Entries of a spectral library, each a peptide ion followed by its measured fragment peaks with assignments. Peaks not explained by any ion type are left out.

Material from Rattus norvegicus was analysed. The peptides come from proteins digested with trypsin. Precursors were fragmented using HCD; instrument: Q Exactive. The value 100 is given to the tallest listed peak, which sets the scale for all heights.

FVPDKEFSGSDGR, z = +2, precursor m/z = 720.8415
Mz 175.119 Int 15 y1
Mz 219.149 Int 43 a2
Mz 232.139 Int 39 y2
Mz 470.226 Int 16 int PDKE
Mz 491.222 Int 14 y5
Mz 491.732 Int 13 y9(2+)
Mz 578.251 Int 41 y6
Mz 597.772 Int 100 y11(2+)
Mz 704.327 Int 12 int PDKEFS
Mz 725.317 Int 44 y7
Mz 854.359 Int 44 y8
Mz 982.461 Int 17 y9
Mz 1097.502 Int 13 y10
Mz 1194.521 Int 64 y11
Estimated probability: 0.99